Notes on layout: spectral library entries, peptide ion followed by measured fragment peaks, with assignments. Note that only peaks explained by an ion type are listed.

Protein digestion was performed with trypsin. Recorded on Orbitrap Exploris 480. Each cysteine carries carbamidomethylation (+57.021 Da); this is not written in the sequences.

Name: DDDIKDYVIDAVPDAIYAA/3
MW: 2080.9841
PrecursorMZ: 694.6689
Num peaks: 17
136.076 100 imm Y
161.092 26 y2
231.062 8 b2
284.125 89 int PDA
300.155 12 int IDA
346.089 22 b3
397.208 41 int PDAI
506.261 23 int KDYV
560.272 16 int PDAIY
702.294 24 b6
720.355 10 y7
865.356 56 b7
964.425 92 b8
1077.511 14 b9
1192.537 60 b10
1263.575 30 b11
1362.640 27 b12
Posterior probability: 99%

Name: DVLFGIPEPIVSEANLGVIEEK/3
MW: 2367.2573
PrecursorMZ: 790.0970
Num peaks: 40
120.081 69 imm F
129.103 19 y1-H2O
130.086 11 y1-NH3
147.113 18 y1
183.149 35 int IP-CO
187.108 55 a2
200.139 18 int NL-CO
211.145 36 int IP
213.160 15 int VL
215.103 60 b2
215.139 9 int IE-CO
217.083 11 int SE
227.103 38 int PE
228.134 10 int NL
233.165 13 int LF-CO
243.134 10 int IE
261.161 12 int LF
276.155 14 y2
310.213 18 int PIV
318.181 16 int LFG
324.155 15 int PEP
328.187 28 b3
387.186 14 y3-H2O
405.200 11 y3
437.239 20 int IPEP
504.281 12 a5
518.282 37 y4
532.278 53 b5
617.362 12 a6
645.358 18 b6
674.372 62 y6
787.456 18 y7
871.457 11 b8
901.500 23 y8
972.533 44 y9
1101.573 37 y10
1188.611 100 y11
1287.682 43 y12
1497.816 24 y14
1498.826 25 y14 13C
Posterior probability: 99%

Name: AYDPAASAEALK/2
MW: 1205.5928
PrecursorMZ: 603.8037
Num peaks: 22
129.102 7 y1-H2O
130.086 3 y1-NH3
136.076 26 imm Y
147.113 7 y1
207.113 39 a2
235.108 14 b2
240.135 3 int PAA
260.197 3 y2
284.124 5 int DPA
331.234 4 y3
350.135 7 b3
355.161 2 int DPAA
359.157 4 int ASAE
460.277 4 y4
527.246 5 int PAASAE
531.319 9 y5
618.346 17 y6
689.382 28 y7
760.419 28 y8
839.461 3 y9-H2O
857.472 100 y9
972.498 25 y10
Posterior probability: 99%

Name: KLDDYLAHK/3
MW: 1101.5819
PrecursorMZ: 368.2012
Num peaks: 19
110.071 22 imm H
129.102 37 y1-H2O
130.086 16 y1-NH3
136.076 100 imm Y
147.113 28 y1
266.162 7 y2-H2O
284.172 18 y2
322.188 5 int LAH
344.145 3 int LDD
355.209 28 y3
357.214 6 b3
455.214 20 b4-NH3
468.293 16 y4
472.240 21 b4
607.309 6 a5
618.278 4 b5-NH3
631.357 3 y5
635.304 11 b5
861.410 6 y7
Posterior probability: 99%